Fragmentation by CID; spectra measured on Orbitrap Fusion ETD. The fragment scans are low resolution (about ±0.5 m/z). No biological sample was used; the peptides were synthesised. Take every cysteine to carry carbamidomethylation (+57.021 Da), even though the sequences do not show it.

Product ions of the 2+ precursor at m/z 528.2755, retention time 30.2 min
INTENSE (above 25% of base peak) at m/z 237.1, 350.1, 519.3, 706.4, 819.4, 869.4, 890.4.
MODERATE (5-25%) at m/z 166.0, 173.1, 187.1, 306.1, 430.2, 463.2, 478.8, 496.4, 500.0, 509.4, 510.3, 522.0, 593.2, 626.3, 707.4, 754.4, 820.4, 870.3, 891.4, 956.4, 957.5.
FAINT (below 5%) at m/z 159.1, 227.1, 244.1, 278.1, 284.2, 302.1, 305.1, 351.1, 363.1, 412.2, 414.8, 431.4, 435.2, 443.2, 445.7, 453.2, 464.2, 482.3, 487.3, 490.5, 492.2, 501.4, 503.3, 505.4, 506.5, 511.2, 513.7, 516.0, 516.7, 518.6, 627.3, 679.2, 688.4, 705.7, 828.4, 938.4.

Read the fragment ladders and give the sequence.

For precursor m/z 528.2755 and charge 2+: neutral mass 1054.536 Da.

y ions, from the C-terminus, starting at water plus a proton (19.018):
y1 166.0: +147.0 = maybe F, or M(+15.99)
y2 237.1: +71.1 = A
y3 350.1: +113.0 = L/I
y4 463.2: +113.1 = L/I
y5 626.3: +163.1 = Y
y6 754.4: +128.1 = K/Q
y7 869.4: +115.0 = D
y8 956.4: +87.0 = S
From the last y ion up to MH+: 99.1 = V

b ions: N-terminus first, starting mass one proton (1.007):
b ion 187.1: +186.1 = a gap, perhaps W, or A + D, or E + G, or S + V
b ion 302.1: +115.0 = D
b ion 430.2: +128.1 = K/Q
b ion 593.2: +163.0 = Y
b ion 706.4: +113.2 = L/I
b ion 819.4: +113.0 = L/I
b ion 890.4: +71.0 = A
From the last b ion to the whole peptide (MH+ - H2O): 147.1 = maybe F, or M(+15.99)

From these steps alone: VSD(K/Q)YLLA[147.0 Da]. Mass does not tell L from I, so L stands for either.

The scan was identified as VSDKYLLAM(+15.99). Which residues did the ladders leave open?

- M(+15.99): calculated 147.035, observed 147.0
Peptide mass: 1054.537 Da (calculated).

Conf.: 99%
Fragment annotation: 159.1 a2, 166.0 y1, 187.1 b2, 237.1 y2, 284.2 b3-H2O, 302.1 b3, 350.1 y3, 351.1 y3 isotope, 412.2 b4-H2O, 430.2 b4, 435.2 y7++, 463.2 y4, 464.2 y4 isotope, 478.8 y8++, 519.3 parent-H2O++, 593.2 b5, 626.3 y5, 627.3 y5 isotope, 688.4 b6-H2O, 706.4 b6, 707.4 b6 isotope, 754.4 y6, 819.4 b7, 820.4 b7 isotope, 869.4 y7, 870.3 y7 isotope, 890.4 b8, 891.4 b8 isotope, 938.4 y8-H2O, 956.4 y8, 957.5 y8 isotope